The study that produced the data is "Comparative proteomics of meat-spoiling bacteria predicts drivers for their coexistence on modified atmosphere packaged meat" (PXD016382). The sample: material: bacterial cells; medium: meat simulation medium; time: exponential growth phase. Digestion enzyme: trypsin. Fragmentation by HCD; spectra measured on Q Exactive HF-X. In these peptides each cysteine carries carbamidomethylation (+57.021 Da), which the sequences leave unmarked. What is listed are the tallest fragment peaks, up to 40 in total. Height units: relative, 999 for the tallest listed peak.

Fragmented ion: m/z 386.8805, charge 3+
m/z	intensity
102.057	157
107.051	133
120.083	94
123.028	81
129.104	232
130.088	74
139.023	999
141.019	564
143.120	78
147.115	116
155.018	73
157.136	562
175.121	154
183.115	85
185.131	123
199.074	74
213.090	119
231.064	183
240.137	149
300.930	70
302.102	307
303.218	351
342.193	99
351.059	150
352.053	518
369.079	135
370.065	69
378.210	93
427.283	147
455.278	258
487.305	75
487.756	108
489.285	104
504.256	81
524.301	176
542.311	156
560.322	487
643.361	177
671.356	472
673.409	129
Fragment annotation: y1 +R (175.121), y2 +K (303.218), y4 +AD (489.285), y5 +A (560.322), y6 +I (673.409), y9^2 +DDA (487.756), b2 +AL (185.131), y5-18 (542.311), a2 (157.136), internal DDA (302.102)
Sequence: ALDDAIAADKR, near certain
PTMs: none
Molecular formula: C48H83N15O18
Calculated mass: 1157.6041 Da
Precursor mass error: +13.5 ppm
Intensity explained: 30%
Backbone bonds with an ion: 6 of 10
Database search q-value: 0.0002
Protein's organism: Carnobacterium maltaromaticum
Observed mass: 1157.620 Da
Residues whose order the peaks leave open: A1-L2, D3-A5, A8-D9